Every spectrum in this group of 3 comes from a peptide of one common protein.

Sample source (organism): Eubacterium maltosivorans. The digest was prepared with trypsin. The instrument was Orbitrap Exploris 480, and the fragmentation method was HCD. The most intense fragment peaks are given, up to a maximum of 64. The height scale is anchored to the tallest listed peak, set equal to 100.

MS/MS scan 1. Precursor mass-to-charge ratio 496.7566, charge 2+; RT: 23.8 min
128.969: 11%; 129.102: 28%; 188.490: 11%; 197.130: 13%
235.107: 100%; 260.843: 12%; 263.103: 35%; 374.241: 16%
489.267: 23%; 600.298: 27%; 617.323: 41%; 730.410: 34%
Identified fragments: 374.241 (y3) | 489.267 (y4) | 617.323 (y5) | 730.410 (y6) | 263.103 (b2) | 129.102 (y1-H2O) | 600.298 (y5-NH3) | 235.107 (a2)
Shortlist:
1) DFIQDLNK 0.99

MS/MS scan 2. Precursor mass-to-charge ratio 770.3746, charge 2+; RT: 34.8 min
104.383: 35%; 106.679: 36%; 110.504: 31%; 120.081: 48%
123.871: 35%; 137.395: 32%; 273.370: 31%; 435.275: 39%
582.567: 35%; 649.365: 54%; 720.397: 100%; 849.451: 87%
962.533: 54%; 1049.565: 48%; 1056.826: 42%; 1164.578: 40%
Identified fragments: 435.275 (y3) | 649.365 (y5) | 720.397 (y6) | 849.451 (y7) | 962.533 (y8) | 1049.565 (y9) | 1164.578 (y10) | 120.081 (imm. F)
Shortlist:
1) FGGNDSLEAVDFLR 0.99

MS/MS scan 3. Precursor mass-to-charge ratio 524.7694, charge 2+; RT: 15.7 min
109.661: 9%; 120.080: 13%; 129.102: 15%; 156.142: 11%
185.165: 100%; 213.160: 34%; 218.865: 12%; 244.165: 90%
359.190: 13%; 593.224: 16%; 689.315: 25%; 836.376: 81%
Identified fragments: 244.165 (y2) | 359.190 (y3) | 689.315 (y6) | 836.376 (y7) | 213.160 (b2) | 129.102 (y1-H2O) | 185.165 (a2) | 120.080 (imm. F)
Shortlist:
1) LVFNTDDPK 0.99

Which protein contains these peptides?
1,4-alpha-glucan branching enzyme GlgB (glgB, A0A4P9C808).

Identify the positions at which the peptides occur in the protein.
FGGNDSLEAVDFLR (318-331), DFIQDLNK (490-497), LVFNTDDPK (567-575).

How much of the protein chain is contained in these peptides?
Coverage 5% (31/669 residues).